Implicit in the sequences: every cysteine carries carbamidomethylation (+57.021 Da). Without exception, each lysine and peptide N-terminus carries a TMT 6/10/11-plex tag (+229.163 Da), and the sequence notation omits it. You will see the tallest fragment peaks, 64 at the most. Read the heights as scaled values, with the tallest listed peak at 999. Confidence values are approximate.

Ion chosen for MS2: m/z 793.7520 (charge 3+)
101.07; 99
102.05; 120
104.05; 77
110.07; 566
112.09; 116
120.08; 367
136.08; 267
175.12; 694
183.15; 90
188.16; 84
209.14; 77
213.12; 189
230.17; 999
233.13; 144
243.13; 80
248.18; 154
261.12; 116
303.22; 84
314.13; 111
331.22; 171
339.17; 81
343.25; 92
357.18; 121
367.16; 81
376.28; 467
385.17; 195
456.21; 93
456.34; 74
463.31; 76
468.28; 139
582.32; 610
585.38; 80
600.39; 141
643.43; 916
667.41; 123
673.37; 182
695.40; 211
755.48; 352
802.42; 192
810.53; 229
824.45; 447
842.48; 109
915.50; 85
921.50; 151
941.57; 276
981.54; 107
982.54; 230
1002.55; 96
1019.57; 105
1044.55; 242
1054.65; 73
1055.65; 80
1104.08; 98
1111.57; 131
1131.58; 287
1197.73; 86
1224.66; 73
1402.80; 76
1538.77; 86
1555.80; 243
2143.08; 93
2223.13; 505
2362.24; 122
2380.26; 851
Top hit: THNLEPYFESFINNLRR [0.98]
Modifications: only the fixed ones; Elemental formula: C105[13C]4H164N29[15N]O30; Monoisotopic mass: 2378.2334 Da; Error: +0.3 ppm; Share of listed intensity explained: 44%; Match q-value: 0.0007; Source protein: Keratin, type II cytoskeletal 1 (KRT1, P04264); Observed mass: 2378.234 Da
Explained peaks:
  175.12 y1
  1019.57 y8
  1555.80 y12
  331.22 b1
  468.28 b2
  582.32 b3
  695.40 b4
  824.45 b5
  921.50 b6
  1002.55 y8-NH3
  1131.58 y9-NH3
  1538.77 y12-NH3
  303.22 a1
  667.41 a4
  339.17 internal NLE-H2O
  357.18 internal NLE
  102.05 immonium E
  110.07 immonium H
  112.09 immonium R-NH3
  120.08 immonium F
  136.08 immonium Y
  230.17 cleaved tag

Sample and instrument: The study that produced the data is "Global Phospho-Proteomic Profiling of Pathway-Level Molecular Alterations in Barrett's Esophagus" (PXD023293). Organism: Homo sapiens. Conditions of this sample: material: esophageal biopsy; multiplexed: Barrett's esophagus, paired adjacent normal and non-Barrett's control biopsies. Digestion of the proteins employed trypsin. For these measurements the instrument was Q Exactive HF-X. Processing: isotope clusters collapsed and converted to charge 1; other peaks left as measured.